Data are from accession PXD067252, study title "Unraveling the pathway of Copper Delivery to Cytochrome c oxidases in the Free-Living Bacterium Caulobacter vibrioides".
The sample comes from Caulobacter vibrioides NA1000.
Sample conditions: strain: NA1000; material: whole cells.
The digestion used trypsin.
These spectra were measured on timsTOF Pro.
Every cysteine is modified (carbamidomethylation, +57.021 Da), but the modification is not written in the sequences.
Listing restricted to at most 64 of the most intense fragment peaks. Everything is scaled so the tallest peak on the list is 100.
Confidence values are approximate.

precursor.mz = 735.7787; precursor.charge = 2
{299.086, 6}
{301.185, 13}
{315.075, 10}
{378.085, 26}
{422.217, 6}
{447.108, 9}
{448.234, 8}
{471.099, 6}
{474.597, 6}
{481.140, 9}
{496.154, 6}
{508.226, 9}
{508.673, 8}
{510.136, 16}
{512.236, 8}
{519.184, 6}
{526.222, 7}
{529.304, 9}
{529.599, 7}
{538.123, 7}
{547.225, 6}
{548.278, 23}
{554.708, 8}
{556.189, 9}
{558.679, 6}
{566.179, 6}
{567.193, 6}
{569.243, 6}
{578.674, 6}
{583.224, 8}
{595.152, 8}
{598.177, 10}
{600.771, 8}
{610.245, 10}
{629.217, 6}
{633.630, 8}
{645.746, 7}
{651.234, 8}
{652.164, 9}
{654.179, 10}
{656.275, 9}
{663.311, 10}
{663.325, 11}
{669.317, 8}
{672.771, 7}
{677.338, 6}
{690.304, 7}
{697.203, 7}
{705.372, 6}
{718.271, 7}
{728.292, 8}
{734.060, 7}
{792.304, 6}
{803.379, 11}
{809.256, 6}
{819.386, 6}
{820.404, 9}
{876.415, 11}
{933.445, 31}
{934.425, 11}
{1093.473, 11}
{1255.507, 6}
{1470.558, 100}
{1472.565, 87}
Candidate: CGCCGGGVDTGNTR [fairly confident, 90%]
Modifications: only the fixed ones; Monoisotopic mass: 1469.5446 Da; Precursor error: -1.2 ppm; Share of listed intensity explained: 33%; Cleavages seen: 6 of 13; From protein: MarR-family transcriptional regulator (CCNA_03210, A0A0H3CE90); Residues: 299-312; Organism: Caulobacter vibrioides; Neutral mass: 1469.543 Da; Stretches of unproven order: C1-C3, G7-V8, T10-R14
Assignments:
1470.56	parent
933.45	y10
378.09	b3
548.28	y5
876.42	y9
1093.47	y11
663.31	y6
652.16	b6
595.15	b5
538.12	b4
819.39	y8